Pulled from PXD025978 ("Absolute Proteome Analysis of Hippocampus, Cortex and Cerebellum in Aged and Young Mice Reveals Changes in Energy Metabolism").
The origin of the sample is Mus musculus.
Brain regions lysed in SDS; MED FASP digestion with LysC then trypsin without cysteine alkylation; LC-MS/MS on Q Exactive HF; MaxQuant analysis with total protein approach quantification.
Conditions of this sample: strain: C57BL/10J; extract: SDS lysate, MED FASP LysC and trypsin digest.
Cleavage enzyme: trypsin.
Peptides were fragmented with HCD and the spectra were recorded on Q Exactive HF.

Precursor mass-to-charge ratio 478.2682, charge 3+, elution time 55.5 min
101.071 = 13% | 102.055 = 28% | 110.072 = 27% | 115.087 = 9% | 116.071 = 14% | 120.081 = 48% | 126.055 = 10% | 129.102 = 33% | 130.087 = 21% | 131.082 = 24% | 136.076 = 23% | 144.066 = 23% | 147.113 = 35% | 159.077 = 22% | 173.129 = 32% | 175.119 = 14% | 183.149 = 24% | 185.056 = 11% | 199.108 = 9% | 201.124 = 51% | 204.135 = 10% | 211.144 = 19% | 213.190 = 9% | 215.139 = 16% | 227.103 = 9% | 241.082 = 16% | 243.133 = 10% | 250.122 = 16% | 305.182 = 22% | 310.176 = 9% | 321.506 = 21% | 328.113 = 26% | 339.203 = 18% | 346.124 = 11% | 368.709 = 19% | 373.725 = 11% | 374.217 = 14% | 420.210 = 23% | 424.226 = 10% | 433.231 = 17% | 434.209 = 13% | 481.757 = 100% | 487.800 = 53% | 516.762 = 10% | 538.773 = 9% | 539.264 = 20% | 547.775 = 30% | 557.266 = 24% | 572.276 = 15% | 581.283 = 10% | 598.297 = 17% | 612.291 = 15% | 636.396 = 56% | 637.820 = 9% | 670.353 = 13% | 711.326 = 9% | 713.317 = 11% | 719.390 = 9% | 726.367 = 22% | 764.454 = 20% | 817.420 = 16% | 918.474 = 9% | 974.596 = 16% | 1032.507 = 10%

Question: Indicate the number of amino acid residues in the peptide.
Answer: It contains 12 residues.

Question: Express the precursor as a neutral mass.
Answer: The m/z less the proton mass (1.00728), all multiplied by 3, is 1431.783 Da.

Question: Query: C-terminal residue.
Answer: Lysine (K)

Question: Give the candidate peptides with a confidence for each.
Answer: [Acetyl]-TDSIPLQPVRHK
How sure: near certain

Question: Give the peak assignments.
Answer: 636.396 [y5], 487.800 [y8++], 147.113 [y1], 129.102 [y1-H2O], 110.072 [imm. H], 328.113 [b3-H2O], 144.066 [b1], 130.087 [y1-NH3], 764.454 [y6], 339.203 [internal PLQ], 974.596 [y8], 241.082 [b2-H2O], 116.071 [a1], 374.217 [y6-NH3++], 101.071 [imm. Q], 346.124 [b3]